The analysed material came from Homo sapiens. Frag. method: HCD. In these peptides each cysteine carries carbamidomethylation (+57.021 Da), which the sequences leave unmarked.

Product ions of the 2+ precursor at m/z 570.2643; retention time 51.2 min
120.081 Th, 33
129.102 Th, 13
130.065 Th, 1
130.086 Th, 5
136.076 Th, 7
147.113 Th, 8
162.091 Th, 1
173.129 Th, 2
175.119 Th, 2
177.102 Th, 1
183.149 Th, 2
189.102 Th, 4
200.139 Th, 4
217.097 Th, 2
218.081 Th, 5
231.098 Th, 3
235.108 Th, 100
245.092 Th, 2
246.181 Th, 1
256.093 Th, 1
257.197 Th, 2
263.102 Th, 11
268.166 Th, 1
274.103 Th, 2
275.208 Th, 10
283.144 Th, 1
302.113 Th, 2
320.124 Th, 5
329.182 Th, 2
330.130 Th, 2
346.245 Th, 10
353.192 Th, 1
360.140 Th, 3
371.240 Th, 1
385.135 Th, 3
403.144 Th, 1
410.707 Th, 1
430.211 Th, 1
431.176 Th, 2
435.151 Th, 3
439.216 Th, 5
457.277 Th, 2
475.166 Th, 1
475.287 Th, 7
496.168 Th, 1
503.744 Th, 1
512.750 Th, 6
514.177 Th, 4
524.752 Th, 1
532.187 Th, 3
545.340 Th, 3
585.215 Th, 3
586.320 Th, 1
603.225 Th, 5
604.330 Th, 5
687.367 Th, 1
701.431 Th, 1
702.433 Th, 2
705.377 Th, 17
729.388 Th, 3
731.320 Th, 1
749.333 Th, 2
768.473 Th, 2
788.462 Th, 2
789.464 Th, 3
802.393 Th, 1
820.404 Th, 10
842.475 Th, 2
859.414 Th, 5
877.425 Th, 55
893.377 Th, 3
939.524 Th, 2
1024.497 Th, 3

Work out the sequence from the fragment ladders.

The precursor at m/z 570.2643 with charge 2+ has a neutral mass of 1138.514 Da.

Take water plus a proton (19.018) as the start and read the y series from the C-terminus:
y1 147.113: +128.095 = K
y2 275.208: +128.095 = K
y3 346.245: +71.037 = A
y4 475.287: +129.042 = E
y5 604.330: +129.043 = E
y6 705.377: +101.047 = T
y7 820.404: +115.027 = D
y8 877.425: +57.021 = G
y9 1024.497: +147.072 = F
From the last y ion to the intact peptide (MH+): 115.02 = possibly D

Here is the b series, read from the N-terminus and starting from a proton (1.007):
b2 263.102: +262.095 = a gap that fits D + F, or M + M (order open)
b3 320.124: +57.022 = G
b4 435.151: +115.027 = D

Putting the steps together: [gap 115.02]FGDTEEAKK. This is not a full sequence.

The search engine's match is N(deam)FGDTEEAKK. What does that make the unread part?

- N(deam): calculated 115.027, observed 115.02
The peptide's calculated mass is 1138.514 Da.

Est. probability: 0.99
Peak assignments: 120.081 imm(F); 129.102 y1-H2O+; 130.086 y1-NH3+; 147.113 y1+; 200.139 internal AK; 231.098 internal TE; 235.108 a2+; 245.092 b2-H2O+; 256.093 internal GDT-H2O; 257.197 y2-H2O+; 263.102 b2+; 274.103 internal GDT; 275.208 y2+; 302.113 b3-H2O+; 320.124 b3+; 329.182 internal EAK; 330.130 internal EEA; 346.245 y3+; 353.192 y6++; 360.140 internal TEE; 403.144 internal GDTE; 410.707 y7++; 430.211 y8-H2O++; 431.176 internal TEEA; 435.151 b4+; 439.216 y8++; 457.277 y4-H2O+; 475.166 internal DTEE; 475.287 y4+; 503.744 y9-H2O++; 512.750 y9++; 586.320 y5-H2O+; 604.330 y5+; 687.367 y6-H2O+; 705.377 y6+; 802.393 y7-H2O+; 820.404 y7+; 859.414 y8-H2O+; 877.425 y8+; 1024.497 y9+